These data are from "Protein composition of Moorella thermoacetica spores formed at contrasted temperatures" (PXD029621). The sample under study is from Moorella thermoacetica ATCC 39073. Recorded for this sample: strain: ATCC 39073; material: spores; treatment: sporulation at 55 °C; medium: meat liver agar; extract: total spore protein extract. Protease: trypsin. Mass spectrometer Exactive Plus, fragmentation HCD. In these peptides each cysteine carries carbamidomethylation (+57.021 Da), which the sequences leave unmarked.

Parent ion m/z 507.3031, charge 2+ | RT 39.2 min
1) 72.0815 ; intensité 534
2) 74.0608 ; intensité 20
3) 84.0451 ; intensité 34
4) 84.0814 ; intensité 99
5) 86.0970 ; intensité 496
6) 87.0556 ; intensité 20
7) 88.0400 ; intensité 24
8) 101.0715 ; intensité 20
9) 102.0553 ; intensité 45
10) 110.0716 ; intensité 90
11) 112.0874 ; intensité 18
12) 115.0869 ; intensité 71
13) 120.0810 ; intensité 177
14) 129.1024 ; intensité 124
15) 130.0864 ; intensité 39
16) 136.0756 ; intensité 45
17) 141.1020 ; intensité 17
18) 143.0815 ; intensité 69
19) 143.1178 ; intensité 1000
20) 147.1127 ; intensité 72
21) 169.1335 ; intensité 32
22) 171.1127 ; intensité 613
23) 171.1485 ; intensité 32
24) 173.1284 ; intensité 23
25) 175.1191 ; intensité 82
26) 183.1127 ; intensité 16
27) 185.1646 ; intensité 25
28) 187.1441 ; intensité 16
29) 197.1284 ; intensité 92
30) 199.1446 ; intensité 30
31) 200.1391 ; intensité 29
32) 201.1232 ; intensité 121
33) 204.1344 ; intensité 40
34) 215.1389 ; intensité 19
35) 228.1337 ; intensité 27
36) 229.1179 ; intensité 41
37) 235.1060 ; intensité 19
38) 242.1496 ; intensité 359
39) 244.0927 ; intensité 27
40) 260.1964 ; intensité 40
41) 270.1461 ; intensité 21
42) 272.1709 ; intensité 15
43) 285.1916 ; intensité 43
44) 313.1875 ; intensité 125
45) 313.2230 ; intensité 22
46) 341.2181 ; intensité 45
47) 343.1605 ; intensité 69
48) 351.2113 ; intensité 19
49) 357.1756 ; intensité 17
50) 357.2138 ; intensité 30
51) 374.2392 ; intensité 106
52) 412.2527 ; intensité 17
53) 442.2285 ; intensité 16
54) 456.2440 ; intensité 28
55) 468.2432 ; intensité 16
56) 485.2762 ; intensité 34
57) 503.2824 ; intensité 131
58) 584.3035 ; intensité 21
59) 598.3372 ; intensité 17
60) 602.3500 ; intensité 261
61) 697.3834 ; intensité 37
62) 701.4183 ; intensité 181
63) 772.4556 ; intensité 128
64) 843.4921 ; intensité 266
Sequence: AVAAVVENLK
How sure: 0.99
Modifications: none
Formula: C45H80N12O14
Backbone bonds with an ion: 8 of 9
Measured neutral mass: 1012.592 Da
Order taken from the database: A1-V2
Peak assignments: 72.0815 = immonium V, 84.0451 = immonium E-H2O, 84.0814 = immonium K-NH3, 86.0970 = immonium L/I, 87.0556 = immonium N, 102.0553 = immonium E, 115.0869 = internal AA-CO, 129.1024 = y1-H2O, 130.0864 = y1-NH3, 143.0815 = internal AA, 143.1178 = a2, 147.1127 = y1, 171.1127 = b2, 171.1485 = internal VV-CO, 199.1446 = internal VV, 200.1391 = internal NL-CO, 201.1232 = internal VE-CO, 228.1337 = internal NL, 229.1179 = internal VE, 242.1496 = b3, 244.0927 = internal EN, 260.1964 = y2, 285.1916 = a4, 313.1875 = b4, 341.2181 = internal VAAV, 343.1605 = internal VEN, 351.2113 = y6++, 357.1756 = internal ENL, 357.2138 = y3-NH3, 374.2392 = y3, 412.2527 = b5, 442.2285 = internal VVEN, 456.2440 = internal VENL, 485.2762 = y4-H2O, 503.2824 = y4, 602.3500 = y5, 701.4183 = y6, 772.4556 = y7, 843.4921 = y8